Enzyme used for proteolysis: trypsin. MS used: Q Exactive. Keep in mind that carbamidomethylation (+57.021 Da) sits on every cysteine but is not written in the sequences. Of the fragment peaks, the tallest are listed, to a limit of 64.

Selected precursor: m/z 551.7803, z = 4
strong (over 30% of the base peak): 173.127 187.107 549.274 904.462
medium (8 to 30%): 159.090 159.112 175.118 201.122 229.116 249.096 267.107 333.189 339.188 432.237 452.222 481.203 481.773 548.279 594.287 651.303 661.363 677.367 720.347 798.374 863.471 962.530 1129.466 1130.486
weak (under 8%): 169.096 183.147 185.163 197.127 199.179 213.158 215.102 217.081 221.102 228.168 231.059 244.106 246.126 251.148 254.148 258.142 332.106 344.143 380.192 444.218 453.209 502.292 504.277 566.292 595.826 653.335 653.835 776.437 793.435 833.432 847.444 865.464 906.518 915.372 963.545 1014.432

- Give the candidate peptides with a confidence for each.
  1. DVEHLGFTDDVVTVKPGYGR (prob. 0.99)

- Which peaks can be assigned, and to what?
  y1 = 175.118, a2 = 187.107, b2 = 215.102, int TDD = 332.106, y6²⁺ = 339.188, b3 = 344.143, int EHL = 380.192, y4 = 452.222, a4 = 453.209, b4 = 481.203, y5 = 549.274, a5 = 566.292, b5 = 594.287, y11²⁺ = 595.826, b6 = 651.303, y12²⁺ = 653.335, y12²⁺ iso1 = 653.835, y6 = 677.367, y7 = 776.437, b7 = 798.374, b10 = 1129.466

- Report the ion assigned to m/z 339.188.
  The annotation at m/z 339.188 is y6²⁺, which stands for the last 6 residues (KPGYGR), charge 2+.